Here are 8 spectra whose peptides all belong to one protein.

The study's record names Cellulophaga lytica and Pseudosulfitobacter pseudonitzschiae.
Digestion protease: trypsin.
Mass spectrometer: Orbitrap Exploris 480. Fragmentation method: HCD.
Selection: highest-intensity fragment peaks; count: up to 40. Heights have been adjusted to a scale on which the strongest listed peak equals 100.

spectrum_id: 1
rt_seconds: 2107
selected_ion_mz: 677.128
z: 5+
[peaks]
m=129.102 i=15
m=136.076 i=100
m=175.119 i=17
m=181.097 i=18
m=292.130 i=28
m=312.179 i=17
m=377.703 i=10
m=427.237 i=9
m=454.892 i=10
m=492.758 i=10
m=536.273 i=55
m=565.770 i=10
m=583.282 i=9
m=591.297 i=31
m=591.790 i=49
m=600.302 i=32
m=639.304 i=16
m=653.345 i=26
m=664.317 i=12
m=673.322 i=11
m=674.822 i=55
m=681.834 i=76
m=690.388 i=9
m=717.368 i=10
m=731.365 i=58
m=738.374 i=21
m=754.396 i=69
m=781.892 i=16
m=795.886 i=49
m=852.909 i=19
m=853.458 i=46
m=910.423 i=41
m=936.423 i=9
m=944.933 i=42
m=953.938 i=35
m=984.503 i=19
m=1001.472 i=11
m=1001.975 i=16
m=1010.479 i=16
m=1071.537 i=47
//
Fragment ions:
mz,ion
175.12,y1
312.18,y2
653.35,y5
754.40,y6
377.70,y6^2
853.46,y7
427.24,y7^2
984.50,y8
492.76,y8^2
1071.54,y9
536.27,y9^2
600.30,y10^2
681.83,y11^2
454.89,y11^3
738.37,y12^2
781.89,y13^2
690.39,b6
565.77,b10^2
639.30,b11^2
674.82,b12^2
731.37,b13^2
795.89,b14^2
852.91,b15^2
910.42,b16^2
953.94,b17^2
1010.48,b18^2
591.30,y10-H2O^2
591.79,y10-NH3^2
673.32,y11-NH3^2
944.93,b17-H2O^2
1001.47,b18-H2O^2
1001.98,b18-NH3^2
129.10,a2
292.13,internal YQ
136.08,imm. Y
Proposed sequence: VGYKEIGMDHFALENDSLYQSMVTNNLHR
Confidence: confident

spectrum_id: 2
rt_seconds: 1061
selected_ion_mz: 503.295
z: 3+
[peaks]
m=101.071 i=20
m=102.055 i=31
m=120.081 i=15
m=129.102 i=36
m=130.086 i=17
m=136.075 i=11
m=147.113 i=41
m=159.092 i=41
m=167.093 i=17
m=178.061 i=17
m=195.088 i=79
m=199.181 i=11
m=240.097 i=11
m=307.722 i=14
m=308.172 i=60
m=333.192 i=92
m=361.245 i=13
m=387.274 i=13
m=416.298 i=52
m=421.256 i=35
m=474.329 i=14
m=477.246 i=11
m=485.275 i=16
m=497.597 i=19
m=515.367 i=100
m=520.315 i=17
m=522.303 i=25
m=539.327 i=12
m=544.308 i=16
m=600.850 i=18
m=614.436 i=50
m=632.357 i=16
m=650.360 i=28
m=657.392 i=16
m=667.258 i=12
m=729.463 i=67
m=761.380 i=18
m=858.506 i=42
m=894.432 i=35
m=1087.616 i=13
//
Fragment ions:
mz,ion
147.11,y1
416.30,y3
515.37,y4
614.44,y5
307.72,y5^2
729.46,y6
858.51,y7
1087.62,y9
544.31,y9^2
600.85,y10^2
657.39,y11^2
195.09,b2
308.17,b3
421.26,b4
522.30,b5
650.36,b6
894.43,b8
129.10,y1-H2O
130.09,y1-NH3
485.28,y8-NH3^2
632.36,b6-H2O
167.09,a2
101.07,imm. Q
102.06,imm. E
Proposed sequence: GHILTQEDVVIRK
Confidence: probable

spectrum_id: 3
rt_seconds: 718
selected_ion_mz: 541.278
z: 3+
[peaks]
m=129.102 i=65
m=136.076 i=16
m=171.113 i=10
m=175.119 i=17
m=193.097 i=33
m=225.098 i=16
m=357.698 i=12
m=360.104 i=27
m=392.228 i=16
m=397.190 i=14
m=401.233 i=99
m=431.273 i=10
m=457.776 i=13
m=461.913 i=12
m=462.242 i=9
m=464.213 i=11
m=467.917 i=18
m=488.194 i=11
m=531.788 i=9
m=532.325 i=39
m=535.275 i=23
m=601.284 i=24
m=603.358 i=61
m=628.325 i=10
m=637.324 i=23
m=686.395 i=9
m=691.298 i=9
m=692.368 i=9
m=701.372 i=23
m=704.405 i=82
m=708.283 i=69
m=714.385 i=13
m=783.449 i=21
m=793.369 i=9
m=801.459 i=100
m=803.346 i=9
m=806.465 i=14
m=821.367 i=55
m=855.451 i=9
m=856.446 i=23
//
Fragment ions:
mz,ion
175.12,y1
431.27,y3
532.33,y4
603.36,y5
704.41,y6
801.46,y7
401.23,y7^2
457.78,y8^2
637.32,y11^2
701.37,y12^2
467.92,y12^3
464.21,b4
708.28,b6
821.37,b7
686.40,y6-H2O
783.45,y7-H2O
392.23,y7-H2O^2
692.37,y12-H2O^2
193.10,a2
793.37,a7
535.28,precursor-H2O^3
360.10,internal DED
136.08,imm. Y
Proposed sequence: GYKDEDLPTATQKR
Confidence: confident

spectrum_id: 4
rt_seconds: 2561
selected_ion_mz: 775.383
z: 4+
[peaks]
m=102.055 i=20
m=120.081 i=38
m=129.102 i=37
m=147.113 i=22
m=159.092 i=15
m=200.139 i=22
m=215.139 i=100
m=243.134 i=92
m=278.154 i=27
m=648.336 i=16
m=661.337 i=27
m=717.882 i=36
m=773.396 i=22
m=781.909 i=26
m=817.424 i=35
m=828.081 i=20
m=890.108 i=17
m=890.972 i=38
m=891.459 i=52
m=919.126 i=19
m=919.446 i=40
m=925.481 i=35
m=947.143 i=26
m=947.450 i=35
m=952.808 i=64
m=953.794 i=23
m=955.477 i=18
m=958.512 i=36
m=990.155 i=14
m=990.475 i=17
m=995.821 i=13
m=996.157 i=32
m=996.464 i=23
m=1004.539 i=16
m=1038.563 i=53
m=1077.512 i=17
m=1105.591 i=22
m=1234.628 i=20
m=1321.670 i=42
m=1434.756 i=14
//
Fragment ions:
mz,ion
147.11,y1
278.15,y2
648.34,y5
891.46,y7
1004.54,y8
1105.59,y9
1234.63,y10
1321.67,y11
661.34,y11^2
1434.76,y12
717.88,y12^2
781.91,y13^2
817.42,y14^2
890.97,y15^2
955.48,y16^2
828.08,y21^3
890.11,y22^3
919.13,y23^3
952.81,y24^3
995.82,y25^3
243.13,b2
129.10,y1-H2O
773.40,y13-NH3^2
215.14,a2
102.06,imm. E
120.08,imm. F
159.09,imm. W
996.16,y25^3 M+1
Proposed sequence: LETSWSNKNEEFAQLSETLDKLQEMK
Confidence: confident

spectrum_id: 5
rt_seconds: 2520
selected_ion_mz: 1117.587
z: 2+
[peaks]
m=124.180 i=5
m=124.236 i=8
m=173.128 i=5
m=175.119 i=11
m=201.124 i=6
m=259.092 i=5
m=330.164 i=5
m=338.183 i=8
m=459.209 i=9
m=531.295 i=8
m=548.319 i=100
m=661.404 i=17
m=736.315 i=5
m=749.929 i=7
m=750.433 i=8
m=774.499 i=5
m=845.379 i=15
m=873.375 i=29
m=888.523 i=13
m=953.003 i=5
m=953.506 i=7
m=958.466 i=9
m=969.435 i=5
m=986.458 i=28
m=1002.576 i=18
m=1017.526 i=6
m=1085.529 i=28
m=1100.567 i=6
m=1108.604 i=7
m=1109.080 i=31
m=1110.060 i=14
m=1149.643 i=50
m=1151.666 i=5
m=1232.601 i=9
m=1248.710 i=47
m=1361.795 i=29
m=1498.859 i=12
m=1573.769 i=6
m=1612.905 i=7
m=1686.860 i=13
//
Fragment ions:
mz,ion
175.12,y1
338.18,y2
548.32,y4
661.40,y5
888.52,y7
1002.58,y8
1149.64,y9
1248.71,y10
1361.80,y11
1498.86,y12
749.93,y12^2
1612.91,y13
953.00,y15^2
1017.53,y16^2
201.12,b2
330.16,b3
459.21,b4
736.32,b6
873.38,b7
986.46,b8
1085.53,b9
1232.60,b10
1573.77,b13
1686.86,b14
531.30,y4-NH3
969.44,b8-NH3
173.13,a2
845.38,a7
958.47,a8
1109.08,precursor-NH3^2
259.09,internal EE
750.43,y12^2 M+1
953.51,y15^2 M+1
Proposed sequence: SLEEYNHLVFNNIIPIYR
Confidence: confident

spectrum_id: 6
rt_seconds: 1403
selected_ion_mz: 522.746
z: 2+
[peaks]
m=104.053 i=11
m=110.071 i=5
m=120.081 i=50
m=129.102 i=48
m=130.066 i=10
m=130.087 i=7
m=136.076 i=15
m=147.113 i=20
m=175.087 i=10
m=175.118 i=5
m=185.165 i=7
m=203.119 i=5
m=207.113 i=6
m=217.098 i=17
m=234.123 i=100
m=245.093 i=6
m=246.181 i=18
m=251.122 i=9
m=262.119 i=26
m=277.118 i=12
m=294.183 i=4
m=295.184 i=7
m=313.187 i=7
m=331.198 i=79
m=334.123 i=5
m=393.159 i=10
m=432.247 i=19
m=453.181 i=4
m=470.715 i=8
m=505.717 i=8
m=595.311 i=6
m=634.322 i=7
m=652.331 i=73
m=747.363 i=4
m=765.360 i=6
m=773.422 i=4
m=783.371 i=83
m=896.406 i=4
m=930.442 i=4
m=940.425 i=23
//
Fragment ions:
mz,ion
147.11,y1
331.20,y3
432.25,y4
595.31,y5
652.33,y6
783.37,y7
930.44,y8
262.12,b2
393.16,b3
129.10,y1-H2O
130.09,y1-NH3
313.19,y3-H2O
634.32,y6-H2O
765.36,y7-H2O
245.09,b2-NH3
234.12,a2
453.18,internal MGYT
104.05,imm. M
120.08,imm. F
136.08,imm. Y
Proposed sequence: NFMGYTPSK
Confidence: confident

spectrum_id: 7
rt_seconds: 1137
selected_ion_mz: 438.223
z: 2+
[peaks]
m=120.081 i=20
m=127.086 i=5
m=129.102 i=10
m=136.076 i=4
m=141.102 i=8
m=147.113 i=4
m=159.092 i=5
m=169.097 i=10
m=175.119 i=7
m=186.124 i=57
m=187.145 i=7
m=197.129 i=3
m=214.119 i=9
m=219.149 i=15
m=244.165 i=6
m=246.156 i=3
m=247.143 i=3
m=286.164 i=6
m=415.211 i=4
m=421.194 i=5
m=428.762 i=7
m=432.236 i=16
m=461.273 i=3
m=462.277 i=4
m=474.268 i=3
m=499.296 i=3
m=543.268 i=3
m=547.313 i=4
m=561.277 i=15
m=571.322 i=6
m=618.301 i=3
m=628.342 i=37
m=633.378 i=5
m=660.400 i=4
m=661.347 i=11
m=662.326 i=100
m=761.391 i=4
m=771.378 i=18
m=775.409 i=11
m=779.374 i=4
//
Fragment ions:
mz,ion
175.12,y1
246.16,y2
432.24,y3
561.28,y4
662.33,y5
761.39,y6
214.12,b2
415.21,y3-NH3
543.27,y4-H2O
186.12,a2
159.09,imm. W
Proposed sequence: NVTEWAR
Confidence: confident

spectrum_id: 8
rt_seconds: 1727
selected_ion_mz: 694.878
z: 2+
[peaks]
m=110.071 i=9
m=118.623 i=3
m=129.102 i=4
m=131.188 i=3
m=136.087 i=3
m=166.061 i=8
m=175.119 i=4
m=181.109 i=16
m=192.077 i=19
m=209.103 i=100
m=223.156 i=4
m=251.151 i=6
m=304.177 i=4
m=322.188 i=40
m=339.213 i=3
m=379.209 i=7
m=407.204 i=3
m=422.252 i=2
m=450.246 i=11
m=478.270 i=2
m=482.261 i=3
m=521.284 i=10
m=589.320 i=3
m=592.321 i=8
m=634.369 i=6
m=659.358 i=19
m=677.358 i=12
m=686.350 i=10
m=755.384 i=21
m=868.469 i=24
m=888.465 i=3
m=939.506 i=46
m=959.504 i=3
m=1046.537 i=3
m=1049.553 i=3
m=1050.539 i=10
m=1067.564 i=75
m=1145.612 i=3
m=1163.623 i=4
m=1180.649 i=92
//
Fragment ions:
mz,ion
175.12,y1
379.21,y3
592.32,y5
755.38,y6
868.47,y7
939.51,y8
1180.65,y10
659.36,y11^2
209.10,b2
322.19,b3
450.25,b4
521.28,b5
634.37,b6
1067.56,b10
1163.62,y10-NH3
304.18,b3-H2O
1049.55,b10-H2O
1050.54,b10-NH3
181.11,a2
422.25,a4
223.16,internal HL-CO
251.15,internal HL
110.07,imm. H
Proposed sequence: AHLQALYNVGFR
Confidence: confident

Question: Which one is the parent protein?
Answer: Coproporphyrinogen-III oxidase (Celly_2211, F0RFQ7, Cellulophaga lytica).

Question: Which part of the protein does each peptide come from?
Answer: AHLQALYNVGFR (153-164), NVTEWAR (192-198), GYKDEDLPTATQKR (254-267), VGYKEIGMDHFALENDSLYQSMVTNNLHR (280-308), NFMGYTPSK (309-317), SLEEYNHLVFNNIIPIYR (342-359), GHILTQEDVVIRK (360-372), LETSWSNKNEEFAQLSETLDKLQEMK (381-406).

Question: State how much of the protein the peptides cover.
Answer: Residues covered: 128; residues in the protein: 453; coverage: 28%.